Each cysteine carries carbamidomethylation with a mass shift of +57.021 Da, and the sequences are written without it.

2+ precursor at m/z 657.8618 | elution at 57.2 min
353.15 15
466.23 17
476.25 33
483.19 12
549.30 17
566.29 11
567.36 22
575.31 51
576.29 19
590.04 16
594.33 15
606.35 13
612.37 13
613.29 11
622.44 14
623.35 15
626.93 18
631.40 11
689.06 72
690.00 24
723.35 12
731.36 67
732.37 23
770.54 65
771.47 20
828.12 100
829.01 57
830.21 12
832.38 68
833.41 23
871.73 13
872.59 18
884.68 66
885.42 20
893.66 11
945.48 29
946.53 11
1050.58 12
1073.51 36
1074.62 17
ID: QLGALTGVVWDR
Assignment confidence: 99%
Lower-ranked matches: none close
Modified residues: none
Molecular formula: C59H95N17O17
Theoretical neutral mass: 1313.7092 Da
Precursor mass error: -0.1 ppm
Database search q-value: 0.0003
Peak labels:
- b4-NH3, 353.15
- b5-NH3, 466.23
- y3, 476.25
- b5, 483.19
- b6-H2O, 566.29
- b6-NH3, 567.36
- y4, 575.31
- y4 13C, 576.29
- b7-H2O, 623.35
- b8-NH3, 723.35
- y6, 731.36
- y6 13C, 732.37
- y7, 832.38
- y7 13C, 833.41
- y8, 945.48
- y8 13C, 946.53
- y10, 1073.51
- y10 13C, 1074.62

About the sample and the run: Sample source (organism): Trypanosoma cruzi Dm28c. The study looks for protein interactors of the mRNA export factors TcSub2 and TceIF4AIII in Trypanosoma cruzi, to find new parts of the trypanosome mRNA maturation and export machinery. Each bait purification is paired with a wild-type control purification. Sample details: strain: Dm28c; genotype: wild type. The peptides result from digestion with trypsin. Measured on LTQ Orbitrap XL ETD. The fragment scans are low resolution (about ±0.5 m/z).